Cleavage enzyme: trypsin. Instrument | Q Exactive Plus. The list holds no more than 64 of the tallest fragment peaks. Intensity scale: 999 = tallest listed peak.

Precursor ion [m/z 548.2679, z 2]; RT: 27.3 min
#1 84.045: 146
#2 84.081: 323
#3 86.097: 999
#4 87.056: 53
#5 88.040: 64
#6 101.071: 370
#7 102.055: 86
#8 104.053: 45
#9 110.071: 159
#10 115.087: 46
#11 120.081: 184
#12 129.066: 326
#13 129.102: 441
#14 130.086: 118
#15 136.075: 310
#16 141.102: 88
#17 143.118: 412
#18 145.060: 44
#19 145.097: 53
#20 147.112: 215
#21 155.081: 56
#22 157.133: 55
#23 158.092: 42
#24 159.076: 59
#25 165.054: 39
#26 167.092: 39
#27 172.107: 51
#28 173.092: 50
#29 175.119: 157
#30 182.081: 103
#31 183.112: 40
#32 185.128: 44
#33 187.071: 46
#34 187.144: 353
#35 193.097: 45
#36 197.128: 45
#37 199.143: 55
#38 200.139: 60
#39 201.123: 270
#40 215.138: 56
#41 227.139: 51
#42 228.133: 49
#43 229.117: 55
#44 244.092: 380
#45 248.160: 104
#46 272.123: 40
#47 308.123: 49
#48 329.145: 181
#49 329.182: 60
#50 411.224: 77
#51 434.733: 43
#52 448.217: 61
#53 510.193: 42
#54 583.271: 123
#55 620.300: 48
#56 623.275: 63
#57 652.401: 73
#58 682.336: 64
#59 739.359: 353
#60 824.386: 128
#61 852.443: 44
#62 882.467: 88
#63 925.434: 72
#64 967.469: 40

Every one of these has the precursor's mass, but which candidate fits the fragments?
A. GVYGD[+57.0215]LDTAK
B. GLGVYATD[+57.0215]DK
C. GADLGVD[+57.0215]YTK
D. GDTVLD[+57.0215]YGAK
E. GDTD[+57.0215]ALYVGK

GADLGVD[+57.0215]YTK (C). b and y ions that find a matching peak: 1 for A, 3 for B, 10 for C, 1 for D and 1 for E.

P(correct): 90%
Matched peaks:
147.112: y_1
248.160: y_2
411.224: y_3
583.271: y_4
682.336: y_5
739.359: y_6
852.443: y_7
967.469: y_8
129.066: b_2
244.092: b_3
129.102: y_1-H2O
130.086: y_1-NH3
101.071: a_2
159.076: int AD-CO
187.071: int AD
201.123: int DL-CO
229.117: int DL
272.123: int VD[+57.0215]
329.145: int GVD[+57.0215]
84.081: imm(K-NH3)
86.097: imm(L/I)
88.040: imm(D)
136.075: imm(Y)